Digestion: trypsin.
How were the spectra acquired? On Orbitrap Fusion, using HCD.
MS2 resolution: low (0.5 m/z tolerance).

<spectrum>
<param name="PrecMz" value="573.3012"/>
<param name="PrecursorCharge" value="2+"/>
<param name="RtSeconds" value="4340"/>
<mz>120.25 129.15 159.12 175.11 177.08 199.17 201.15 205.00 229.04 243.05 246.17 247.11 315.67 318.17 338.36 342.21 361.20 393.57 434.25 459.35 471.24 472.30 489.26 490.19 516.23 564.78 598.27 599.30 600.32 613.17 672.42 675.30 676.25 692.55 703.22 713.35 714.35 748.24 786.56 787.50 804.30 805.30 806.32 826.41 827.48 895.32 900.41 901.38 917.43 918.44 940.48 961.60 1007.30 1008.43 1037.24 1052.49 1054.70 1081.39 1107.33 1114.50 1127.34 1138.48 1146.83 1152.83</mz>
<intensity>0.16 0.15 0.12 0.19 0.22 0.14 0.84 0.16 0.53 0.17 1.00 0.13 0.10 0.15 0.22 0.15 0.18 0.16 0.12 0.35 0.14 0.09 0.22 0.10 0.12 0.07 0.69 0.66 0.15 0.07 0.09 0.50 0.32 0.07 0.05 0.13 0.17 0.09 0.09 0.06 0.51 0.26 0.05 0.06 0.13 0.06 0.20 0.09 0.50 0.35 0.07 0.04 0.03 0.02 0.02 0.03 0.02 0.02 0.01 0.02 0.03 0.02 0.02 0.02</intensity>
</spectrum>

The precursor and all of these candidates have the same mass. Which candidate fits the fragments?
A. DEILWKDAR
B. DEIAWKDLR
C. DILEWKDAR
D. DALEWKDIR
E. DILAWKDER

Chosen: C (DILEWKDAR). Matched b and y ions by option: 11 for A, 3 for B, 15 for C, 2 for D and 8 for E.

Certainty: almost certain, 99%
Fragment assignments: 246.17 [y2] | 201.15 [a2] | 229.04 [b2] | 804.30 [y6] | 917.43 [y7] | 675.30 [y5] | 918.44 [y7+i] | 459.35 [y7^2] | 805.30 [y6+i] | 489.26 [y4] | 338.36 [y5^2] | 900.41 [b7] | 175.11 [y1] | 361.20 [y3] | 342.21 [b3] | 471.24 [b4] | 159.12 [Imm-W] | 516.23 [y8^2] | 901.38 [b7+i]